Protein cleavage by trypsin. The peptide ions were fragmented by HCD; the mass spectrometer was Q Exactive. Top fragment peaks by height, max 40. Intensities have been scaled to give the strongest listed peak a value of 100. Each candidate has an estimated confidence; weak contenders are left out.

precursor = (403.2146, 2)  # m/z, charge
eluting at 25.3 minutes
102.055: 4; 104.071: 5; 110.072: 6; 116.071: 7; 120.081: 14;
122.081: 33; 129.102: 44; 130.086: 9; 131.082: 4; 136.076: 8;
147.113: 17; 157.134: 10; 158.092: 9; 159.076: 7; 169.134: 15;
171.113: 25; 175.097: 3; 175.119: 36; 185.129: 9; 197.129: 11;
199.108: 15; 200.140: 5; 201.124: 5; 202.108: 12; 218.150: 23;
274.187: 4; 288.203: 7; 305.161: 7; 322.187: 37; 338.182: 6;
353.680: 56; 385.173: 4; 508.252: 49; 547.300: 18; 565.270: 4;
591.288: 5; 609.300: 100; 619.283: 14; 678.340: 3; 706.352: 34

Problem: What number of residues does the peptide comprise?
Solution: A total of 7 residues.

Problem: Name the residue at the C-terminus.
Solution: R, that is, arginine.

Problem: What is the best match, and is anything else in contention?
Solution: VPTGEFR - 95%

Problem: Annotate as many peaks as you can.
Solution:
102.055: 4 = Imm-E; 104.071: 5 = none; 110.072: 6 = none; 116.071: 7 = none; 120.081: 14 = Imm-F;
122.081: 33 = none; 129.102: 44 = none; 130.086: 9 = none; 131.082: 4 = int TG-CO; 136.076: 8 = none;
147.113: 17 = none; 157.134: 10 = none; 158.092: 9 = y1-NH3; 159.076: 7 = int TG; 169.134: 15 = a2;
171.113: 25 = int PT-CO; 175.097: 3 = none; 175.119: 36 = y1; 185.129: 9 = none; 197.129: 11 = b2;
199.108: 15 = int PT; 200.140: 5 = none; 201.124: 5 = none; 202.108: 12 = none; 218.150: 23 = none;
274.187: 4 = none; 288.203: 7 = none; 305.161: 7 = y2-NH3; 322.187: 37 = y2; 338.182: 6 = none;
353.680: 56 = y6(2+); 385.173: 4 = int PTGE; 508.252: 49 = y4; 547.300: 18 = none; 565.270: 4 = none;
591.288: 5 = y5-H2O; 609.300: 100 = y5; 619.283: 14 = none; 678.340: 3 = none; 706.352: 34 = y6

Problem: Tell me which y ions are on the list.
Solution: y1, y2, y4, y5 and y6.

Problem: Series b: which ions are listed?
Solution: b2.

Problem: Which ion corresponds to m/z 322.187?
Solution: Identity of m/z 322.187: y2 - the last 2 residues (FR), charge 1+.

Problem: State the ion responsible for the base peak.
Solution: The signal at m/z 609.300 corresponds to y5, namely the last 5 residues (TGEFR), charge 1+.